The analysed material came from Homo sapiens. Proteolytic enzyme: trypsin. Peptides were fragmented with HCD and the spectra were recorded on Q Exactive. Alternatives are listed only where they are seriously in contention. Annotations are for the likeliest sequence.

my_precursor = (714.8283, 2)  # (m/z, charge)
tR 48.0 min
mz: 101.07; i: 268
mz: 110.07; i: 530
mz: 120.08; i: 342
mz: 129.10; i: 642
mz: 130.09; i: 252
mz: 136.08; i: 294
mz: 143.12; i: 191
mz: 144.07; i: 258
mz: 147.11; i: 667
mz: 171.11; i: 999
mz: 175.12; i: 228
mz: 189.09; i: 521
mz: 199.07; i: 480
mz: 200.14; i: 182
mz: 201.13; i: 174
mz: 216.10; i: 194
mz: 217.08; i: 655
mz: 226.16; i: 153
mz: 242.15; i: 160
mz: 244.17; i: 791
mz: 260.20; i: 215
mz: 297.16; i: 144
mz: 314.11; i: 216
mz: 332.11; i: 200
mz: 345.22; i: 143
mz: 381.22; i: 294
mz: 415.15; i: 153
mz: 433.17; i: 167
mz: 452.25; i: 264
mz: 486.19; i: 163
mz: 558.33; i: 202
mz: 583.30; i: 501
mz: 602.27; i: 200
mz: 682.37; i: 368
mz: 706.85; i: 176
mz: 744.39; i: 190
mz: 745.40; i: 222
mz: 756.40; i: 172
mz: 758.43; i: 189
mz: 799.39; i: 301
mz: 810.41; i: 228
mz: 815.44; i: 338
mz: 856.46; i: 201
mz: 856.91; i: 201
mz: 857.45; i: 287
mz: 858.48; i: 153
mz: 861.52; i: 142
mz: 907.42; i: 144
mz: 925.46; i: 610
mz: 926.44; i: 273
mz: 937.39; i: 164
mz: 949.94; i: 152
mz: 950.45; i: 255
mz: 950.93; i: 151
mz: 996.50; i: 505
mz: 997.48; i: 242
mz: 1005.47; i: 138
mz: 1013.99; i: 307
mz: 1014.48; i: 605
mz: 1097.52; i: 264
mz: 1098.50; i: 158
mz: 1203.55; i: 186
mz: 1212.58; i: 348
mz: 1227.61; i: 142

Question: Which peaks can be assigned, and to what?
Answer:
| m/z | ion |
|---|---|
| 147.11 | y1+ +K |
| 381.22 | y3+ +SF |
| 452.25 | y4+ +A |
| 583.30 | y5+ +M |
| 682.37 | y6+ +V |
| 810.41 | y7+ +Q |
| 925.46 | y8+ +D |
| 996.50 | y9+ +A |
| 1097.52 | y10+ +T |
| 1212.58 | y11+ +D |
| 217.08 | b2+ +DT |
| 332.11 | b3+ +D |
| 129.10 | y1-H2O+ |
| 130.09 | y1-NH3+ |
| 907.42 | y8-H2O+ |
| 199.07 | b2-H2O+ |
| 314.11 | b3-H2O+ |
| 415.15 | b4-H2O+ |
| 486.19 | b5-H2O+ |
| 189.09 | a2+ |
| 101.07 | imm. Q |
| 120.08 | imm. F |

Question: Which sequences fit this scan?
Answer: DTDTADQVMASFK, near certain, 99%

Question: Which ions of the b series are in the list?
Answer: b2 and b3.